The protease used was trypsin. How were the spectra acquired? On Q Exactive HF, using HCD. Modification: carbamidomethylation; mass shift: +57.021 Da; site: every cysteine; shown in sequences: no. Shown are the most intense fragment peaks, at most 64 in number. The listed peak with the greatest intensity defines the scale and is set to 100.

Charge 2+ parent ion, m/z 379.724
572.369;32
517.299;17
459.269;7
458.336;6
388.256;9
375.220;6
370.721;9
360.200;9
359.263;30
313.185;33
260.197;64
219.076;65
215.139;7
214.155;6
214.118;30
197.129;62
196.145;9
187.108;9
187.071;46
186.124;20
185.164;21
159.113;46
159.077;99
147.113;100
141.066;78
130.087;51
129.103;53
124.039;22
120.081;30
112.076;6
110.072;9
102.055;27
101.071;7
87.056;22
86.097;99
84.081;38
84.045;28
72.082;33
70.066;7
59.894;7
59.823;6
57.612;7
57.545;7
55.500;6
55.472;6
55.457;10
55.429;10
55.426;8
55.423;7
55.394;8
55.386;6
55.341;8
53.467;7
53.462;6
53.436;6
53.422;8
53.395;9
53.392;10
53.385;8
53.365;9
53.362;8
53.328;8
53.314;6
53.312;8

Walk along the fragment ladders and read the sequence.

The uncharged mass of the precursor at m/z 379.724 (2+) is 757.433 Da.

y ions: C-terminus first, starting mass water plus a proton (19.018):
y1 147.113: +128.095 = K
y2 260.197: +113.084 = L/I
y3 359.263: +99.066 = V
y4 458.336: +99.073 = V
y5 572.369: +114.033 = N
Last y ion to whole peptide (MH+): 186.07 = a gap that may be W, or A + D, or E + G (this step gives no order)

The steps fix <186.07>NVVLK, where a mass stands for residues that they leave open. Mass does not tell L from I, so L stands for either.

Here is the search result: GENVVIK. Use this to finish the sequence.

186.07 = GE (calculated 186.064)
Whole peptide: calculated 757.433 Da, measured 757.433.

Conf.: 95%
Ion assignments:
y1: 147.113
a2: 159.077
immonium L/I: 86.097
y2: 260.197
y1-H2O: 129.103
y1-NH3: 130.087
b2: 187.071
immonium K-NH3: 84.081
internal-NVV: 313.185
immonium V: 72.082
y5: 572.369
y3: 359.263
immonium E-H2O: 84.045
immonium E: 102.055
immonium N: 87.056
precursor-H2O^2: 370.721
y4: 458.336